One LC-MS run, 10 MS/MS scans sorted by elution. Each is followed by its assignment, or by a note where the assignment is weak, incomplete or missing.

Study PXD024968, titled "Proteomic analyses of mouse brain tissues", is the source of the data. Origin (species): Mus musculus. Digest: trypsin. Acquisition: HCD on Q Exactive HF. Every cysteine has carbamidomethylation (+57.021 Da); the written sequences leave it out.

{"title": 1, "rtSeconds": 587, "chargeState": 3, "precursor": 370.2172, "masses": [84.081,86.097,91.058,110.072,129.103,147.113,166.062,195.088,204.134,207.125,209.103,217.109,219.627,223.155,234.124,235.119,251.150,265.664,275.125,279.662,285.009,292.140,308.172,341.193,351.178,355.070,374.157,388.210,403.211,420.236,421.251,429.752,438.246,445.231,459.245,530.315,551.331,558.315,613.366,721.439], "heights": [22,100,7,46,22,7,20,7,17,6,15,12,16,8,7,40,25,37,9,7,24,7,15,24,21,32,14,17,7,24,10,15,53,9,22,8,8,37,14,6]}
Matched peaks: 147.113: y(1), 551.331: y(4), 721.439: y(6), 388.210: b(3), 459.245: b(4), 558.315: b(5), 279.662: b(5)^2, 129.103: y(1)-H2O, 530.315: a(5), 84.081: imm. K-NH3
Proposed peptide: QMKAVFRTK - favoured
Measured neutral mass: 1107.630 Da

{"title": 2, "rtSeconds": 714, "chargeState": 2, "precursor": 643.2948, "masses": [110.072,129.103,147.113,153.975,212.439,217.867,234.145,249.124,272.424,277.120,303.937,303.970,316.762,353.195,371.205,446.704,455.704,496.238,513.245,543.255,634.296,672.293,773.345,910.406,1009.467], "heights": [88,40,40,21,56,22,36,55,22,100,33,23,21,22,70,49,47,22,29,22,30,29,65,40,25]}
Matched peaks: 147.113: y(1), 234.145: y(2), 371.205: y(3), 543.255: y(5), 672.293: y(6), 773.345: y(7), 910.406: y(8), 455.704: y(8)^2, 1009.467: y(9), 277.120: b(2), 513.245: b(4), 129.103: y(1)-H2O, 353.195: y(3)-H2O, 446.704: y(8)-H2O^2, 496.238: y(9)-H2O^2, 249.124: a(2), 634.296: prec-H2O^2, 110.072: imm. H
Proposed peptide: FEVHTEGDHSK - secure
Theoretical neutral mass: 1284.5735 Da
Intensity explained: 80%
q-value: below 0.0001
Measured neutral mass: 1284.575 Da

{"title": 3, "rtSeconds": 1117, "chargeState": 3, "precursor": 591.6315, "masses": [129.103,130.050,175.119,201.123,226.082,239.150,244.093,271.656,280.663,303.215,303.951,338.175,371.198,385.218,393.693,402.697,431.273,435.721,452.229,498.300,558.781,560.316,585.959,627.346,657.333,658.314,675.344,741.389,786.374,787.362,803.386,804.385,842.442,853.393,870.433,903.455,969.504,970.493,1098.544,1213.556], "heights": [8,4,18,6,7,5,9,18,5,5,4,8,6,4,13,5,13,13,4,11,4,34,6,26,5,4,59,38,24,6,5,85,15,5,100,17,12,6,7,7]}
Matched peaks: 175.119: y(1), 303.215: y(2), 431.273: y(3), 560.316: y(4), 280.663: y(4)^2, 385.218: b(3), 498.300: b(4), 627.346: b(5), 741.389: b(6), 371.198: b(6)^2, 870.433: b(7), 435.721: b(7)^2, 969.504: b(8), 1098.544: b(9), 271.656: y(4)-H2O^2, 657.333: y(5)-NH3, 786.374: y(6)-NH3, 393.693: y(6)-NH3^2, 239.150: b(2)-NH3, 842.442: a(7), 226.082: internal-EN-H2O, 244.093: internal-EN
Proposed peptide: VRELENEVENEQKR as its M+1 isotope - probable
Theoretical neutral mass: 1770.8860 Da
Intensity explained: 61%
Measured neutral mass: 1771.873 Da (M+1 peak)

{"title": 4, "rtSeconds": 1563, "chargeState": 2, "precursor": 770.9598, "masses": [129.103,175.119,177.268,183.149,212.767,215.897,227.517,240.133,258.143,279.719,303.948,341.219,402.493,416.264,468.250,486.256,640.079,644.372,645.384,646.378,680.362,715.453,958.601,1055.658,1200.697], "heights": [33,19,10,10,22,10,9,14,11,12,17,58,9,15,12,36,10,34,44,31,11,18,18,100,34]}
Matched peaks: 341.219: y(3), 958.601: y(9), 1055.658: y(10), 258.143: b(2), 486.256: b(4), 680.362: b(6), 1200.697: b(11), 129.103: y(1)-H2O, 240.133: b(2)-H2O, 468.250: b(4)-H2O
Proposed peptide: KEEVPPPKVPVPPK - probable
Theoretical neutral mass: 1539.9025 Da
Intensity explained: 55%
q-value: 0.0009
Measured neutral mass: 1539.905 Da

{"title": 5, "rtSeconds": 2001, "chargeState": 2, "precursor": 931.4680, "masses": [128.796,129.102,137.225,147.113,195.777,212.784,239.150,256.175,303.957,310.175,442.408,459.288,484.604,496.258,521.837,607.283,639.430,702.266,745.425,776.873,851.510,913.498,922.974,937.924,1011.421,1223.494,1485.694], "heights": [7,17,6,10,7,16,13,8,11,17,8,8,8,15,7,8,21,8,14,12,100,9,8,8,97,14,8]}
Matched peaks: 147.113: y(1), 310.175: y(2), 496.258: y(3), 1011.421: y(7), 1223.494: y(9), 256.175: b(2), 639.430: b(6), 851.510: b(8), 776.873: b(13)^2, 129.102: y(1)-H2O, 607.283: y(4)-H2O, 239.150: b(2)-NH3
Proposed peptide: VRVVGKPDPECEWYK - probable
Theoretical neutral mass: 1860.9193 Da
Intensity explained: 71%
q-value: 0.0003
Measured neutral mass: 1860.921 Da

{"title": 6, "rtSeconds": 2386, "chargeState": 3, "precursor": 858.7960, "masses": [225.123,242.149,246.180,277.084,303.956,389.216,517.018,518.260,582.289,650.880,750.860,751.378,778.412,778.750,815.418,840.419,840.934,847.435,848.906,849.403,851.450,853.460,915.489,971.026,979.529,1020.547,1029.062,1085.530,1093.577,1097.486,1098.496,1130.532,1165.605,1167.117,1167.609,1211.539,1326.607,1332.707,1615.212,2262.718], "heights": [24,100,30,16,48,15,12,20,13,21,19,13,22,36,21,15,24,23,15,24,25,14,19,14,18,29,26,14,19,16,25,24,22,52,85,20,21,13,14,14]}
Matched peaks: 246.180: y(2), 1020.547: y(9), 851.450: y(15)^2, 915.489: y(16)^2, 979.529: y(17)^2, 1029.062: y(18)^2, 1093.577: y(19)^2, 1167.117: y(20)^2, 778.412: y(20)^3, 242.149: b(2), 389.216: b(3), 518.260: b(4), 225.123: b(2)-NH3, 778.750: y(20)^3 13C, 1167.609: y(20)^2 13C
Proposed peptide: LQFEVQKVDRPVDTSETKEVVK - probable
Theoretical neutral mass: 2573.3701 Da
Intensity explained: 52%
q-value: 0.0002
Measured neutral mass: 2573.366 Da

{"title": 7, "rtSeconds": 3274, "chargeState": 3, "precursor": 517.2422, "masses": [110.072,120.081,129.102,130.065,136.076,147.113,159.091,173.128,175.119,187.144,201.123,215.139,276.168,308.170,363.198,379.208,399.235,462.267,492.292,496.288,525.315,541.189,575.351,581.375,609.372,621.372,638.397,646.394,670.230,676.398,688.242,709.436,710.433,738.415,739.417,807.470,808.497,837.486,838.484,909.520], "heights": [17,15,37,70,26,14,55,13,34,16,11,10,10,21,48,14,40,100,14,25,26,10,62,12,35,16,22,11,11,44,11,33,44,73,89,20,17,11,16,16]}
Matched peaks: 175.119: y(1), 276.168: y(2), 363.198: y(3), 462.267: y(4), 575.351: y(5), 676.398: y(6), 688.242: b(6), 541.189: b(5)-H2O, 670.230: b(6)-H2O, 159.091: imm. W
Proposed peptide: QGDEEEWTIVSTR - secure
Theoretical neutral mass: 1548.7056 Da
Intensity explained: 33%
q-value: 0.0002
Measured neutral mass: 1548.705 Da
Looks chimeric with: RIEPLEVALGHLAK (3+, m/z 515.97): 147.113: y(1), 399.235: b(3), 496.288: b(4), 525.315: y(5), 609.372: b(5), 638.397: y(6), 709.436: y(7), 738.415: b(6), 837.486: b(7)

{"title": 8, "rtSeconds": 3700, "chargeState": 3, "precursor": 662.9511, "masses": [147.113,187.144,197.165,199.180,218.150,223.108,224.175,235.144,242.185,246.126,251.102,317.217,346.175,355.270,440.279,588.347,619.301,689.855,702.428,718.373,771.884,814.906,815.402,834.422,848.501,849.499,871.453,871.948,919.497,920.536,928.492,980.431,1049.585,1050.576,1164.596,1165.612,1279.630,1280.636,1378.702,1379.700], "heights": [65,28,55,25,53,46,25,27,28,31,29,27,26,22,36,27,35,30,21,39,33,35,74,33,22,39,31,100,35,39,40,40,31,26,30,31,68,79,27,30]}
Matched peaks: 147.113: y(1), 619.301: y(6), 718.373: y(7)
Proposed peptide: DCGFPDEGEYVVTAGQDK - uncertain
Measured neutral mass: 1985.831 Da
Looks chimeric with: KLLSYVDDEAFIRDVAK (3+, m/z 661.36): 218.150: y(2), 242.185: b(2), 317.217: y(3), 355.270: b(3), 588.347: y(5), 848.501: y(7)

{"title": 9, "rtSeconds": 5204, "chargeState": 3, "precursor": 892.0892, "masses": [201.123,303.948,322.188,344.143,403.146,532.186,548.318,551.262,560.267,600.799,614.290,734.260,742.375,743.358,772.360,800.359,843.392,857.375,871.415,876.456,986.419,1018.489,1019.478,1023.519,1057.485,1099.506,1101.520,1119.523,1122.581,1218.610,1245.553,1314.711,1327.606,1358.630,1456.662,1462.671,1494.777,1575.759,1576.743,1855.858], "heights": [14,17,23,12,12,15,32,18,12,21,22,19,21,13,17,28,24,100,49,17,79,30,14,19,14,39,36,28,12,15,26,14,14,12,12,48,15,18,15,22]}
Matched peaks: 322.188: y(2), 614.290: y(4), 800.359: y(6), 857.375: y(7), 986.419: y(8), 1099.506: y(9), 1327.606: y(11), 1456.662: y(12), 742.375: b(6), 871.415: b(7), 1018.489: b(8), 1119.523: b(9), 560.267: b(9)^2, 1218.610: b(10), 1462.671: b(12), 1575.759: b(13), 1101.520: b(9)-H2O, 551.262: b(9)-H2O^2, 600.799: b(10)-H2O^2, 201.123: internal-TV, 344.143: internal-DVE
Proposed peptide: RDVEELEFTVEDLIEGGEYEFR - secure
Theoretical neutral mass: 2673.2446 Da
Intensity explained: 66%
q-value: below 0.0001
Measured neutral mass: 2673.246 Da

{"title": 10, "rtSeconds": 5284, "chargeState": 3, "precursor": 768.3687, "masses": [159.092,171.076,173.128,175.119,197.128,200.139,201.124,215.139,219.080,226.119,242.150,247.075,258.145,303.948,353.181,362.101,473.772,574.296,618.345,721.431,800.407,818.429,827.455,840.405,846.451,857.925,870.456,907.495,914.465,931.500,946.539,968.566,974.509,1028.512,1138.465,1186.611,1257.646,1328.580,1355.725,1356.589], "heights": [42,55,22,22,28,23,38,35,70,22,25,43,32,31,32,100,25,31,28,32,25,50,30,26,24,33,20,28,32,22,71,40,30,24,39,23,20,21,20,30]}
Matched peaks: 618.345: y(6), 818.429: y(8), 931.500: y(9), 800.407: y(8)-H2O, 914.465: y(9)-NH3, 159.092: imm. W
Proposed peptide: YETWCYELNLIAEGLKATE - uncertain
Measured neutral mass: 2302.084 Da